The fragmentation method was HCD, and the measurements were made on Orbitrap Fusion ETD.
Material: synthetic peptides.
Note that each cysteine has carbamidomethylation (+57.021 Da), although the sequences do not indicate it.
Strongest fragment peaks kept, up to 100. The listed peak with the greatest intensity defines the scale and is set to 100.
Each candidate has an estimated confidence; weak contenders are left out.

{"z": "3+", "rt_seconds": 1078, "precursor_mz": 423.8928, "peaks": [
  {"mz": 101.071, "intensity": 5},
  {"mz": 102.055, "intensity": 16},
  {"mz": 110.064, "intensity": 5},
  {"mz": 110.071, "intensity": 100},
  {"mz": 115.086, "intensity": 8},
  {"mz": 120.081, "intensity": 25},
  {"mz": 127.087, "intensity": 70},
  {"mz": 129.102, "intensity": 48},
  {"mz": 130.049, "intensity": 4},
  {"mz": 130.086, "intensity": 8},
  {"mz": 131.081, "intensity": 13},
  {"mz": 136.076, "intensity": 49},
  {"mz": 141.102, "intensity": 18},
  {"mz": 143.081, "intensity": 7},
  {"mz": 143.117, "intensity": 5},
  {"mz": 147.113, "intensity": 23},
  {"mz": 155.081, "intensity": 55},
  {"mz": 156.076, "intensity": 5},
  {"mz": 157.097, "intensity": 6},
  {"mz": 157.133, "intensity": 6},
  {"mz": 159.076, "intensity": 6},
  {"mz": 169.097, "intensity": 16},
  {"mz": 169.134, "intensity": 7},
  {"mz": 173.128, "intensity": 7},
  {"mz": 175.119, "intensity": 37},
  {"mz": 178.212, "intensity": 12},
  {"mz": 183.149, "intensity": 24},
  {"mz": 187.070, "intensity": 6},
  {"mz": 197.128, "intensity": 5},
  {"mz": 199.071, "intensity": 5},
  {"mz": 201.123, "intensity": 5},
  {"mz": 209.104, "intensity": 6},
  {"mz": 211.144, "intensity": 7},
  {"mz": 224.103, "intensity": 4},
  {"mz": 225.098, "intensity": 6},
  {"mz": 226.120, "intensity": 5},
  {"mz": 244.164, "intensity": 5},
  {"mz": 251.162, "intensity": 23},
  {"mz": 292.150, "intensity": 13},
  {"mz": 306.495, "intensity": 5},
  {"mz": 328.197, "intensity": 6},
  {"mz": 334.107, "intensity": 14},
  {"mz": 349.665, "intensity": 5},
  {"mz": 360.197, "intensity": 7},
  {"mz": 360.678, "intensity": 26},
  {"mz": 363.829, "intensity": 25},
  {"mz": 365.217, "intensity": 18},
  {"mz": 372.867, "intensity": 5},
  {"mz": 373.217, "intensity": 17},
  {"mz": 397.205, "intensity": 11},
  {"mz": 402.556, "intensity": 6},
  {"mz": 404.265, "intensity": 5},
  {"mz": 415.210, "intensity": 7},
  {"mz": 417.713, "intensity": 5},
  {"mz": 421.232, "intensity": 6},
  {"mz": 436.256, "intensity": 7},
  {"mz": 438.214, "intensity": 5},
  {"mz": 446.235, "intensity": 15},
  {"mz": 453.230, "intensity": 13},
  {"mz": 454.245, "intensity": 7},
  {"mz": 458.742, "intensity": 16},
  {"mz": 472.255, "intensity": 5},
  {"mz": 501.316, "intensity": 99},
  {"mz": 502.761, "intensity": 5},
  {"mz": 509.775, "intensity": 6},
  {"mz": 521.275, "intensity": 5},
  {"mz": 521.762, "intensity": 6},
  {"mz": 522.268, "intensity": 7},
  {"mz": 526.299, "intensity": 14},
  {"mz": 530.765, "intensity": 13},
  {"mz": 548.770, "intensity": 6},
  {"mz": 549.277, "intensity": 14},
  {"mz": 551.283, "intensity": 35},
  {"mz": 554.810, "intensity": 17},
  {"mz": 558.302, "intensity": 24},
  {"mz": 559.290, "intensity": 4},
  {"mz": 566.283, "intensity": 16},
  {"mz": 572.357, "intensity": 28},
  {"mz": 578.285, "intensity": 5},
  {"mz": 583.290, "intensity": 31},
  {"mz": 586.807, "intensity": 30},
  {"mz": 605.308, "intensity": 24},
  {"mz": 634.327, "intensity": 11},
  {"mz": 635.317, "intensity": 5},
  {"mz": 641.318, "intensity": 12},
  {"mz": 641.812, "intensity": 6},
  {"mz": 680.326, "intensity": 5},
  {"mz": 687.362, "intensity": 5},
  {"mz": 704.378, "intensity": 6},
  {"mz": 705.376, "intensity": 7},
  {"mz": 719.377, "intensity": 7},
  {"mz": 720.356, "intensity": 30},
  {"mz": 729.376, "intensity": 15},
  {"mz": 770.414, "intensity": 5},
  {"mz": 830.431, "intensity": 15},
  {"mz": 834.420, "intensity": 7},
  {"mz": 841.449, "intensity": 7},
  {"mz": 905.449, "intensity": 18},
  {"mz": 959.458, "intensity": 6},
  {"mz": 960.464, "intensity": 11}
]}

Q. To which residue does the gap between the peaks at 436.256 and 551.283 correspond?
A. With a residue mass of 115.027, aspartate (D) matches the gap of 115.027.

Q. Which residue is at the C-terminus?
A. K = lysine.

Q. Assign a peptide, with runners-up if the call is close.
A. {"PGPLADM(ox)APTRK": "99%"}

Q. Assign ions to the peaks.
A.
m/z 127.087: a2
m/z 129.102: y1-H2O
m/z 130.086: y1-NH3
m/z 147.113: y1
m/z 155.081: b2
m/z 251.162: y4++
m/z 328.197: y6-CH4SO++
m/z 334.107: ADM(ox) internal
m/z 360.197: y6++
m/z 365.217: b4
m/z 397.205: PLAD internal
m/z 402.556: precursor-CH4SO+++
m/z 404.265: y3
m/z 417.713: y7++
m/z 421.232: y8-CH4SO++
m/z 436.256: b5
m/z 453.230: y8++
m/z 501.316: y4
m/z 509.775: y9++
m/z 526.299: y10-CH4SO++
m/z 551.283: b6
m/z 554.810: y11-CH4SO++
m/z 558.302: y10++
m/z 572.357: y5
m/z 578.285: y11-NH3++
m/z 586.807: y11++
m/z 634.327: b7-CH4SO
m/z 719.377: y6
m/z 770.414: y7-CH4SO
m/z 834.420: y7
m/z 841.449: y8-CH4SO
m/z 905.449: y8

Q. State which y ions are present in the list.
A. y1, y3, y4, y5, y6, y7, y8, y9, y10 and y11.

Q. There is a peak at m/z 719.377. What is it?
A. The ion y6 gives the peak at m/z 719.377; it corresponds to the last 6 residues (MAPTRK), charge 1+.

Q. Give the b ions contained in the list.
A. b2, b4, b5 and b6.